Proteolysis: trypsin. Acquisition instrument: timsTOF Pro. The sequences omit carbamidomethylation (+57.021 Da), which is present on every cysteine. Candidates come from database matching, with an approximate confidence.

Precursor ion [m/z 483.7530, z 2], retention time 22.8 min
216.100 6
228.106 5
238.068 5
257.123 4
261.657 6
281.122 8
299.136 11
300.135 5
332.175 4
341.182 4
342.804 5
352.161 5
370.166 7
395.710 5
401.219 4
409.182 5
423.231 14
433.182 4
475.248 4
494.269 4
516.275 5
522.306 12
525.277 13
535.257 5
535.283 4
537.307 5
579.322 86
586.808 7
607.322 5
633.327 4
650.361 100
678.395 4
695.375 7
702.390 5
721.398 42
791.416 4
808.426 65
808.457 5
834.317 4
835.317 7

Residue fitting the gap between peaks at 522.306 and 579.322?
A residue mass of 57.021, that of glycine (G), matches the observed gap of 57.016.

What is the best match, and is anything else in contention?
1. GTSAAGVFTR	very strong

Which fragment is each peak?
299.136 = b4-H2O; 370.166 = b5-H2O; 395.710 = y8-H2O^2; 423.231 = y3; 522.306 = y4; 579.322 = y5; 633.327 = y6-NH3; 650.361 = y6; 721.398 = y7; 808.426 = y8

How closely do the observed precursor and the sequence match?
Error -1.7 ppm vs. calculated m/z 483.7538.

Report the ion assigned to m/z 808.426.
m/z 808.426 is assigned as y8, that is, the last 8 residues (SAAGVFTR), charge 1+.

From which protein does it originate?
Arginine biosynthesis bifunctional protein ArgJ (argJ, Q9A3Y4), residues 37 to 46.